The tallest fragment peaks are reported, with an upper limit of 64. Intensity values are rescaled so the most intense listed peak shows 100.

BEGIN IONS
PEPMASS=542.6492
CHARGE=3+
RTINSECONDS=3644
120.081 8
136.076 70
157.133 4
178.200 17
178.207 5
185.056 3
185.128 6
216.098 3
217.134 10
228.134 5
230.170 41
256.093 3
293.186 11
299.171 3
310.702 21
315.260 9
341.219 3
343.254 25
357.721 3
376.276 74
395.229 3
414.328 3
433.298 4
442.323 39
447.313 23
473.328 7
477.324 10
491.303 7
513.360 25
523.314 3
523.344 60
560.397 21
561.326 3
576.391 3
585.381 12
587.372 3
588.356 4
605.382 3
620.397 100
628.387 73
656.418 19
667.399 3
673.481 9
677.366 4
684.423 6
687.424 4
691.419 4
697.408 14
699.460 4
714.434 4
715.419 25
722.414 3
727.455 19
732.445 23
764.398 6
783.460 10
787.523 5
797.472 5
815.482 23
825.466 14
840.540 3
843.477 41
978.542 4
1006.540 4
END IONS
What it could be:
  [TMT6plex]-LVADSQYPFK[TMT6plex] (0.99)
Chemical formula: C71[13C]8H122N14[15N]2O20 | Mass error: +1.7 ppm | Intensity explained: 70% | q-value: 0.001 | Source protein: Cathepsin O (Ctso, Q8BM88) | Position in protein: 180-189 | Precursor neutral mass: 1624.926 Da
Fragment ions:
120.08,imm(F)
136.08,imm(Y)
216.10,int SQ
230.17,cleaved tag
310.70,y3 2+
315.26,a1
343.25,b1
376.28,y1
414.33,a2
442.32,b2
513.36,b3
523.34,y2
620.40,y3
628.39,b4
687.42,a5
697.41,b5-H2O
715.42,b5
783.46,y4
815.48,a6
825.47,b6-H2O
843.48,b6
978.54,a7
1006.54,b7

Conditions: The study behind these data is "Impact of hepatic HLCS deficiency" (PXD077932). The material is from Mus musculus. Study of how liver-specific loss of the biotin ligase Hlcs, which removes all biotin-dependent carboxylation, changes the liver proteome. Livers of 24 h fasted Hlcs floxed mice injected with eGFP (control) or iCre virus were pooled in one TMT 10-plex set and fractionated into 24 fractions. Conditions of this sample: run type: fraction series; material: liver; genotype: Hlcs floxed; time: 24 h fasted; tmt mix: eGFP-injected control and iCre-injected Hlcs liver knockout; fraction: 10. The protease here was trypsin. Setup: Orbitrap Fusion Lumos, HCD.